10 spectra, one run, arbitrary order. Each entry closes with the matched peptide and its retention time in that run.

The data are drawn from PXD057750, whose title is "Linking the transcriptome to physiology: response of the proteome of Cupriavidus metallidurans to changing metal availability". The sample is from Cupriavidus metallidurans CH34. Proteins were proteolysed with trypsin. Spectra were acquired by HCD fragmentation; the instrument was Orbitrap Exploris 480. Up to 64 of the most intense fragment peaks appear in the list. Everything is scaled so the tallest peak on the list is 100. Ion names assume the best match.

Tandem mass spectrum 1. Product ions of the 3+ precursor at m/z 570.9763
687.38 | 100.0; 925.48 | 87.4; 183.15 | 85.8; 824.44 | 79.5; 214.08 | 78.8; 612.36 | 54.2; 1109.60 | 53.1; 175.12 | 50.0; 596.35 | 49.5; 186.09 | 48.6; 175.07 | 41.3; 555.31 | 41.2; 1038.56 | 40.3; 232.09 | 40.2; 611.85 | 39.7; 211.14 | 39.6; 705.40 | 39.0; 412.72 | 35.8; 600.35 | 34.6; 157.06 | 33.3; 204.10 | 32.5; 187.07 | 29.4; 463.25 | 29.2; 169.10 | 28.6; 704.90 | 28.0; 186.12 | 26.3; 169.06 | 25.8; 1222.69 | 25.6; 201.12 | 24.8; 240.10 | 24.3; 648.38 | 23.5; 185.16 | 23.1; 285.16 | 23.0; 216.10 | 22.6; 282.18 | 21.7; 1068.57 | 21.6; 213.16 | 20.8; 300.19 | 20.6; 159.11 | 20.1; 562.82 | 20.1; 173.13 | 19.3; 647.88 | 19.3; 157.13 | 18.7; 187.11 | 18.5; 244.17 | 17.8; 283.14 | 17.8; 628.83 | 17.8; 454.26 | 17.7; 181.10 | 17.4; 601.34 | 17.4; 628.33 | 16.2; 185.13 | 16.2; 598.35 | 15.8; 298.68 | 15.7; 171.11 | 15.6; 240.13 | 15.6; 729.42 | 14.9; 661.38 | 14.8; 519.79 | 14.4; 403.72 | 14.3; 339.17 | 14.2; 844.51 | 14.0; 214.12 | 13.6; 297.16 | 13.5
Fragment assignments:
b(2)-H2O	157.06
internal-LA-CO	157.13
internal-SV-CO	159.11
internal-SV-H2O	169.10
b(2)	175.07
y(1)	175.12
internal-PL-CO	183.15
internal-LA	185.13
internal-VL-CO	185.16
internal-SV	187.11
a(3)	204.10
internal-PL	211.14
internal-VL	213.16
b(3)-H2O	214.08
internal-SGA	216.10
b(3)	232.09
internal-PLA	282.18
internal-SVL	300.19
y(8)-H2O²⁺	403.72
y(8)²⁺	412.72
y(9)²⁺	463.25
y(10)²⁺	519.79
y(11)²⁺	555.31
y(6)	600.35
y(12)²⁺	611.85
b(14)²⁺	628.33
b(14)²⁺ iso1	628.83
y(13)²⁺	661.38
y(7)	687.38
y(14)²⁺	704.90
y(14)²⁺ iso1	705.40
y(8)	824.44
y(9)	925.48
y(10)	1038.56
y(11)	1109.60
y(12)	1222.69
Call: SSGASVLALTHSGSPLAR (0.99)
RT: 73.8 min

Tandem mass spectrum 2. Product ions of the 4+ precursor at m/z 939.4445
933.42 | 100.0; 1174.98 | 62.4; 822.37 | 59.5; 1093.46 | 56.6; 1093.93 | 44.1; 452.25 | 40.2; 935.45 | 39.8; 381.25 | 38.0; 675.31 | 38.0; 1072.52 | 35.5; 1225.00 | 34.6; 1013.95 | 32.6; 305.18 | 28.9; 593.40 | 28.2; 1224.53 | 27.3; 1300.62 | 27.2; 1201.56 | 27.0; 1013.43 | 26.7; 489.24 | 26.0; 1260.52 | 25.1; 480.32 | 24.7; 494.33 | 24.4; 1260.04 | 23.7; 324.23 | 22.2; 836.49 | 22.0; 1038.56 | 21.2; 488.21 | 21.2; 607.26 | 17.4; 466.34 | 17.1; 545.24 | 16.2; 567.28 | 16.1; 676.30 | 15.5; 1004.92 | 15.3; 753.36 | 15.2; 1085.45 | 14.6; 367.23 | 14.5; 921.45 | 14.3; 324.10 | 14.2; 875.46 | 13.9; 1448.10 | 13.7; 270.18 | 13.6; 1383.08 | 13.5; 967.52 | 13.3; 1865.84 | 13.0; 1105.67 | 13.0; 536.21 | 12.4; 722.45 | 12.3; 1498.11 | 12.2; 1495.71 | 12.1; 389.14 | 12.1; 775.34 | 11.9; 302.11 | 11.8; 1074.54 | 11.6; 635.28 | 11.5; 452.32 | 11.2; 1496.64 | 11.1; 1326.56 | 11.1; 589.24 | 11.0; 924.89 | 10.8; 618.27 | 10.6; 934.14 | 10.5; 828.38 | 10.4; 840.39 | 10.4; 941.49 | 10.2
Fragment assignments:
b(3)	270.18
internal-YC[Carbamidomethyl]	324.10
internal-IPI	324.23
b(4)	367.23
internal-GIPI	381.25
a(5)	452.32
b(5)	480.32
y(5)	489.24
internal-PILGI	494.33
b(6)	593.40
y(6)	618.27
y(7)	675.31
y(8)	822.37
y(17)-NH3²⁺	924.89
y(17)²⁺	933.42
y(9)	935.45
y(18)-NH3²⁺	1004.92
y(18)²⁺	1013.43
y(10)	1072.52
y(19)²⁺	1093.46
b(11)	1105.67
y(20)²⁺	1174.98
y(11)	1201.56
y(21)²⁺	1224.53
y(22)²⁺	1260.04
y(12)	1300.62
y(26)²⁺	1496.64
y(17)	1865.84
Call: VGIPILGIVENMAVYC[Carbamidomethyl]C[Carbamidomethyl]PNC[Carbamidomethyl]GHVEHIFGEGGAER (0.99)
RT: 153.9 min

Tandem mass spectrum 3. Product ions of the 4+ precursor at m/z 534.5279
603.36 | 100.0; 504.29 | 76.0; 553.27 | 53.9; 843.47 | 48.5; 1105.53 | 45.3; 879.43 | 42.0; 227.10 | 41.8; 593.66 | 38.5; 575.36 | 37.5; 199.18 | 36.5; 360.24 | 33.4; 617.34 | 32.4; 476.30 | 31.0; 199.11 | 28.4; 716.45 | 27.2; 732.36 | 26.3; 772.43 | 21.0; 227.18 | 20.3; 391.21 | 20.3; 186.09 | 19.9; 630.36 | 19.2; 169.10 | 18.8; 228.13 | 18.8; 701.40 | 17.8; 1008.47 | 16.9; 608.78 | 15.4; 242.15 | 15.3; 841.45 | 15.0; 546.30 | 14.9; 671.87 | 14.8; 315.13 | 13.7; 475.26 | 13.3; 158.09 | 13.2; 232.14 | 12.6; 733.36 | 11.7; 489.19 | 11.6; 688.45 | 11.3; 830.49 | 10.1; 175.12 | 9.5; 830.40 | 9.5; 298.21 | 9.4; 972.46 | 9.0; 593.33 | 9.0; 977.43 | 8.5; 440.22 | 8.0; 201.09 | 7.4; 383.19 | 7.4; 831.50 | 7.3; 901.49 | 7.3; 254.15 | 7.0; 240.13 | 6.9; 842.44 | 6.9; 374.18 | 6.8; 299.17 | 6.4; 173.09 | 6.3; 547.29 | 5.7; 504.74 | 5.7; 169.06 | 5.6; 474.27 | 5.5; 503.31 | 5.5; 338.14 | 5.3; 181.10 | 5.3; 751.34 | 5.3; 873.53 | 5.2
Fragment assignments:
internal-NA-CO	158.09
internal-AE-CO	173.09
internal-NA	186.09
internal-EP-CO	199.11
internal-AE	201.09
internal-EP	227.10
internal-LN	228.13
internal-LNA	299.17
internal-NAE	315.13
y(3)	360.24
b(3)-NH3	374.18
b(3)	391.21
y(8)²⁺	440.22
y(4)	475.26
a(4)	476.30
internal-PEFD	489.19
b(4)	504.29
y(9)²⁺	504.74
y(5)	546.30
y(10)²⁺	553.27
a(5)	575.36
b(5)	603.36
y(11)-H2O²⁺	608.78
y(6)	617.34
a(6)	688.45
b(6)	716.45
y(7)	732.36
b(7)	830.49
y(8)	879.43
y(9)	1008.47
y(10)	1105.53
Call: RAYIVLNAEPEFDAADGRK (0.99)
RT: 73.9 min

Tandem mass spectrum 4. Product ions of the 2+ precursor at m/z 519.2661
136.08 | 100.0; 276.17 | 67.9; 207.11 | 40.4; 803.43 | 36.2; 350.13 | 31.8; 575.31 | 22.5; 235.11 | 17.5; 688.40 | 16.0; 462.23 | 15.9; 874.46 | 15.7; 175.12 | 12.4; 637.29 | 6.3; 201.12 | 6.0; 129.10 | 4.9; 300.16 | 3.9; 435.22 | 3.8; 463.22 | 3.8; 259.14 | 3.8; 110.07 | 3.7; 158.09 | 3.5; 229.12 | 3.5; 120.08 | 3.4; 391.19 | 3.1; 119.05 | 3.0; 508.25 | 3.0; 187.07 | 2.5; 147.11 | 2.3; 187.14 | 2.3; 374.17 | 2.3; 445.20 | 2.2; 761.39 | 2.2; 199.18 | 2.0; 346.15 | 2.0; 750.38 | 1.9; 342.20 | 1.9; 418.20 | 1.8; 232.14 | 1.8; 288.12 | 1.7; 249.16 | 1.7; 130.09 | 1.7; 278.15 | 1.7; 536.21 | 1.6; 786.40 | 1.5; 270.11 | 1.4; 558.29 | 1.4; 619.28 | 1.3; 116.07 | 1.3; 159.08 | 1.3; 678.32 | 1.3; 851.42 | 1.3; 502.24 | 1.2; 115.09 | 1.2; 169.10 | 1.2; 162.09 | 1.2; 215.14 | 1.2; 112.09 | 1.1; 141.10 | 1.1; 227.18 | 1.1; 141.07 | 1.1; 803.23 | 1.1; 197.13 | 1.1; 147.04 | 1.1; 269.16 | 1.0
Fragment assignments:
imm(R-NH3)	112.09
imm(Y)	136.08
y(1)-NH3	158.09
internal-AD-CO	159.08
y(1)	175.12
internal-AD	187.07
internal-LI-CO	199.18
internal-DL-CO	201.12
a(2)	207.11
internal-LI	227.18
internal-DL	229.12
b(2)	235.11
y(2)-NH3	259.14
internal-ADT-H2O	270.11
y(2)	276.17
internal-ADT	288.12
internal-ADL	300.16
internal-DLI	342.20
b(3)	350.13
y(3)-NH3	374.17
y(4)	462.23
b(5)-H2O	558.29
y(5)	575.31
y(6)	688.40
y(7)-NH3	786.40
y(7)	803.43
y(8)	874.46
Call: YADLIADTR (0.99)
RT: 50.8 min

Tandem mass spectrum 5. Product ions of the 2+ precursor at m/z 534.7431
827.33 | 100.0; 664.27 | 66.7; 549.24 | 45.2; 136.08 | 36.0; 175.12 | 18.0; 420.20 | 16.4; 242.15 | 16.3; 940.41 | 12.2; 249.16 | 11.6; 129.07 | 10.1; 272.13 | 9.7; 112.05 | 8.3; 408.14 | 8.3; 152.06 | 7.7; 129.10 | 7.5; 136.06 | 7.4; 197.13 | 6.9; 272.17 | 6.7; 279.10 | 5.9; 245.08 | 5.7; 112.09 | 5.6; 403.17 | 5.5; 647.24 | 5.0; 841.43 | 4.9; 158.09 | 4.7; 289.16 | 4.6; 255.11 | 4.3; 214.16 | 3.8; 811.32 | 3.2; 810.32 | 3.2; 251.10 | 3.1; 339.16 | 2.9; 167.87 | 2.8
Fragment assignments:
imm(R-NH3)	112.09
b(2)	129.07
imm(Y)	136.08
y(1)-NH3	158.09
y(1)	175.12
a(3)	214.16
b(3)	242.15
internal-DE	245.08
internal-YD-CO	251.10
y(2)-NH3	272.13
internal-YD	279.10
y(2)	289.16
y(3)-NH3	403.17
internal-YDE	408.14
y(3)	420.20
y(4)	549.24
y(5)-NH3	647.24
y(5)	664.27
y(6)-NH3	810.32
y(6)-NH3 iso1	811.32
y(6)	827.33
y(7)	940.41
Call: GAIYDEMNR (0.99)
RT: 38.5 min

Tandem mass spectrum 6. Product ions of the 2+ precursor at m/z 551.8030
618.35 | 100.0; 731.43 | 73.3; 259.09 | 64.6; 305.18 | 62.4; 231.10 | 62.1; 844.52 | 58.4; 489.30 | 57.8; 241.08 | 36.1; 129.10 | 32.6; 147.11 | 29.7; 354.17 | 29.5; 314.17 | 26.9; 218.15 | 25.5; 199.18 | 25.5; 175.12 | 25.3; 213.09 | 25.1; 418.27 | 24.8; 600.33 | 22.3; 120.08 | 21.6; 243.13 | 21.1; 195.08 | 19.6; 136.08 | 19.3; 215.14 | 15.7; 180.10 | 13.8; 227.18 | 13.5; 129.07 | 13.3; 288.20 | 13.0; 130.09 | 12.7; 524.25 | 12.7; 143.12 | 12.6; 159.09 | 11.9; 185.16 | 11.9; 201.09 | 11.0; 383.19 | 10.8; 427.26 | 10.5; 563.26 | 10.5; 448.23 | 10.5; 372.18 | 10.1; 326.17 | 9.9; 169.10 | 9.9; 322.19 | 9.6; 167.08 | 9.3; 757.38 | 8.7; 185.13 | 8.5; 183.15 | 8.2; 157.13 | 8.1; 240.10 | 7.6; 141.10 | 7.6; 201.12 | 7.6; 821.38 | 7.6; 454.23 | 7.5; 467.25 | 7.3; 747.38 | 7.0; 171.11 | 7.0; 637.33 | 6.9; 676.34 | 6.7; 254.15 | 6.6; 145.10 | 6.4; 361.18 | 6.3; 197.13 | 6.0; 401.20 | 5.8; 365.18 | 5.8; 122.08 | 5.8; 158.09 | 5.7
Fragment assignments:
y(1)-H2O	129.10
y(1)-NH3	130.09
y(1)	147.11
internal-AL-CO	157.13
internal-AL	185.13
internal-LL-CO	199.18
internal-EA	201.09
y(2)-NH3	201.12
internal-EL-CO	215.14
y(2)	218.15
internal-LL	227.18
a(2)	231.10
b(2)-H2O	241.08
internal-EL	243.13
b(2)	259.09
y(3)	305.18
internal-LEA	314.17
b(3)-H2O	354.17
b(3)	372.18
internal-EALS	401.20
y(4)	418.27
internal-LLEA	427.26
b(4)-H2O	467.25
y(5)	489.30
y(6)-H2O	600.33
y(6)	618.35
y(7)	731.43
y(8)	844.52
Call: EELLEALSAK (0.99)
RT: 81.5 min

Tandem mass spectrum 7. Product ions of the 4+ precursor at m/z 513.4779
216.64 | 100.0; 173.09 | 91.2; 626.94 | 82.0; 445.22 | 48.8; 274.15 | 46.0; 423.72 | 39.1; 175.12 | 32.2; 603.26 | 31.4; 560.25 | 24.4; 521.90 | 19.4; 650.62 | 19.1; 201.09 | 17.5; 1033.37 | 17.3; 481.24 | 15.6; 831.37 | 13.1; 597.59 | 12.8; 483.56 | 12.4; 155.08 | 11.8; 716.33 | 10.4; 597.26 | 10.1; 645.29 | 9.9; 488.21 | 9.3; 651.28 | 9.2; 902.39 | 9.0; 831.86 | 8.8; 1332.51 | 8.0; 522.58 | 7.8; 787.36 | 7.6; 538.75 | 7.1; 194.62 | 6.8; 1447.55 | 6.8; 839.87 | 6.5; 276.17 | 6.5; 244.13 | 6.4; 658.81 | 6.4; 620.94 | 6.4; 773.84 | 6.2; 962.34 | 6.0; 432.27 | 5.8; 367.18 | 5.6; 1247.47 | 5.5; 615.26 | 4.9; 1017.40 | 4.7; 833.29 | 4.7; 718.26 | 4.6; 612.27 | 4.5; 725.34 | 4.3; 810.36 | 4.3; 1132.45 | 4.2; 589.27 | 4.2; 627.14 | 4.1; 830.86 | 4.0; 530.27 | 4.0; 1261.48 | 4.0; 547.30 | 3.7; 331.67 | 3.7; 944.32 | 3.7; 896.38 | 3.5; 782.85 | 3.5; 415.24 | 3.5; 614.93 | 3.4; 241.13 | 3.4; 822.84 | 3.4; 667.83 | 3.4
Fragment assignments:
b(2)-H2O	155.08
b(2)	173.09
y(1)	175.12
internal-AE	201.09
y(3)²⁺	216.64
b(3)	244.13
y(4)²⁺	274.15
y(5)²⁺	331.67
y(6)²⁺	367.18
y(3)-NH3	415.24
y(7)²⁺	423.72
y(3)	432.27
y(11)³⁺	445.22
y(8)²⁺	481.24
y(12)³⁺	483.56
internal-DDTR	488.21
y(13)³⁺	521.90
y(4)-NH3	530.27
y(9)²⁺	538.75
y(4)	547.30
y(14)³⁺	560.25
y(15)³⁺	603.26
y(16)³⁺	626.94
y(5)-NH3	645.29
y(17)³⁺	650.62
y(11)-NH3²⁺	658.81
y(6)-NH3	716.33
y(13)-NH3²⁺	773.84
y(14)-H2O²⁺	830.86
y(14)²⁺	839.87
Call: TAAEDDDTRDDIADDTRR (0.99)
RT: 25.0 min

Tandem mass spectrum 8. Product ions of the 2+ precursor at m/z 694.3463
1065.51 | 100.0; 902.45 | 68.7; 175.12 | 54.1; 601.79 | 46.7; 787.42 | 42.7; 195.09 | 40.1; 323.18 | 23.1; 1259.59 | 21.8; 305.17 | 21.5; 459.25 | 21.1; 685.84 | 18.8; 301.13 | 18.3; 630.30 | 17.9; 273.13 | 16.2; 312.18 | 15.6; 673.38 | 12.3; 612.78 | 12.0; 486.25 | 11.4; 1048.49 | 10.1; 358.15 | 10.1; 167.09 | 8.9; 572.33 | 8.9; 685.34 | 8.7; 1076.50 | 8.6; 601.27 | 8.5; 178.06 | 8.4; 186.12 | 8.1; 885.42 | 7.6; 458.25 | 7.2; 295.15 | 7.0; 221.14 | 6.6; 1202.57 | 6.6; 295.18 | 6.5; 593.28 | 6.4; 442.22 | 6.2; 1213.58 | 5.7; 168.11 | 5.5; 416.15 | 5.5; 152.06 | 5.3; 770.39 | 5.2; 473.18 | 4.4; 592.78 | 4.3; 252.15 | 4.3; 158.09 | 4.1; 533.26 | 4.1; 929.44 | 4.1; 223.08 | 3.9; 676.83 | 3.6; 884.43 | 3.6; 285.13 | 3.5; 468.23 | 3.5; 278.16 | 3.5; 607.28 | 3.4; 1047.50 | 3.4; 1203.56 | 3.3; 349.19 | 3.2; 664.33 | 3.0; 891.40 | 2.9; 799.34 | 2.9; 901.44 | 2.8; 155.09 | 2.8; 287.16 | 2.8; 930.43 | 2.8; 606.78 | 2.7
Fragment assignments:
y(1)-NH3	158.09
internal-GH-CO	167.09
b(2)-H2O	168.11
y(1)	175.12
b(2)	186.12
internal-GH	195.09
internal-HY-CO	273.13
internal-FH	285.13
y(2)-NH3	295.15
a(3)	295.18
internal-HY	301.13
b(3)-H2O	305.17
y(2)	312.18
b(3)	323.18
internal-GHY	358.15
internal-HYD	416.15
y(3)-NH3	442.22
a(4)	458.25
y(3)	459.25
b(4)-H2O	468.23
internal-GHYD	473.18
b(4)	486.25
y(8)²⁺	533.26
y(4)	572.33
y(9)-H2O²⁺	592.78
b(5)	601.27
y(9)²⁺	601.79
y(10)²⁺	630.30
y(5)	673.38
precursor-H2O²⁺	685.34
precursor-NH3²⁺	685.84
y(6)-NH3	770.39
y(6)	787.42
b(7)-NH3	799.34
y(7)-H2O	884.43
y(7)-NH3	885.42
y(7)	902.45
b(8)	929.44
y(8)-H2O	1047.50
y(8)-NH3	1048.49
y(8)	1065.51
b(9)	1076.50
y(9)	1202.57
b(10)	1213.58
y(10)	1259.59
Call: KGHYDNTIFHR (0.99)
RT: 26.0 min

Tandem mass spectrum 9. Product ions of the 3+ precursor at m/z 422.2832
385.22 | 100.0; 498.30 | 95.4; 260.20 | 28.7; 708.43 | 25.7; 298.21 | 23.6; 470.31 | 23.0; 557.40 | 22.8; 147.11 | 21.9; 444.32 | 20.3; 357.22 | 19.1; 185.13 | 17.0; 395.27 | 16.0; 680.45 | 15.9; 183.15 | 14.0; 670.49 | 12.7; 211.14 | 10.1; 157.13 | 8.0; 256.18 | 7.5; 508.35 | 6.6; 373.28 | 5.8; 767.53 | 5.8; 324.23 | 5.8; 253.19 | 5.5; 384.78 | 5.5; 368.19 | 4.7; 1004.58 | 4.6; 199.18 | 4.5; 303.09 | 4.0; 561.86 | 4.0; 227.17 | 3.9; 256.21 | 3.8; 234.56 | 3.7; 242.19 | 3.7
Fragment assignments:
y(1)	147.11
internal-IA-CO	157.13
internal-IP-CO	183.15
internal-IA	185.13
internal-LI-CO	199.18
internal-IP	211.14
internal-LI	227.17
y(2)-H2O	242.19
b(2)	256.18
y(2)	260.20
internal-LIA	298.21
internal-IPL	324.23
a(3)	357.22
b(3)-NH3	368.19
y(3)	373.28
b(3)	385.22
internal-PLIA	395.27
y(4)	444.32
a(4)	470.31
b(4)	498.30
internal-PLIAI	508.35
y(5)	557.40
y(6)	670.49
a(6)	680.45
b(6)	708.43
y(7)	767.53
Call: RVEIPLIAIIK (0.99)
RT: 120.0 min

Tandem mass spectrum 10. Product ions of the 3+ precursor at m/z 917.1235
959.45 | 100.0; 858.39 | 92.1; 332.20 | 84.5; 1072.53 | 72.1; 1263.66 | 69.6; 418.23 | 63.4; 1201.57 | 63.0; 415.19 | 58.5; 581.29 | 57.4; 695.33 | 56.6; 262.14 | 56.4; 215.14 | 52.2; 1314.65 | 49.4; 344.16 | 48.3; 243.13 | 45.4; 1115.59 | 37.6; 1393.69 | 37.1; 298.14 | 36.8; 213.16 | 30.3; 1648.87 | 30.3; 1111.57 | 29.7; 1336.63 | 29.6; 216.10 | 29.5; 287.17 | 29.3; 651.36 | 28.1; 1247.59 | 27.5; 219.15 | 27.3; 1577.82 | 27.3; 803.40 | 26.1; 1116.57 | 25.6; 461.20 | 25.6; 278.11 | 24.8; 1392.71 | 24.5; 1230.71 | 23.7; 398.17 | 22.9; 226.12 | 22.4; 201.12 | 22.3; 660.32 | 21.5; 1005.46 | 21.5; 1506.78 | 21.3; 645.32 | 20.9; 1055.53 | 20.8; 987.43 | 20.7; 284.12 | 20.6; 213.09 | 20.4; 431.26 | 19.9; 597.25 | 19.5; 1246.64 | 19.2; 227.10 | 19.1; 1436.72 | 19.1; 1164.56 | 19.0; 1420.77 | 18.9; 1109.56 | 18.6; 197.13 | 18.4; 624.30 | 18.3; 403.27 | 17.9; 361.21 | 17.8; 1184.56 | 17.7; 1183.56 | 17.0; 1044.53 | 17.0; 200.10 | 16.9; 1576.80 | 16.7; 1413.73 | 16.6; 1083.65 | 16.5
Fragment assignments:
internal-LT-H2O	197.13
internal-VI	213.16
internal-LT	215.14
internal-PE	227.10
internal-IE	243.13
y(2)	262.14
internal-YN	278.11
internal-GPE	284.12
b(3)	332.20
y(3)	361.21
a(4)	403.27
y(4)	418.23
b(4)	431.26
y(5)	581.29
b(6)	651.36
y(6)	695.33
y(7)	858.39
y(8)	959.45
y(9)	1072.53
b(11)	1164.56
y(10)-H2O	1183.56
y(10)-H2O iso1	1184.56
y(10)	1201.57
b(12)-H2O	1247.59
y(11)	1314.65
b(13)	1336.63
y(12)	1413.73
Call: LAFVGYGPETETAVIELTYNYGVDK (0.99)
RT: 147.7 min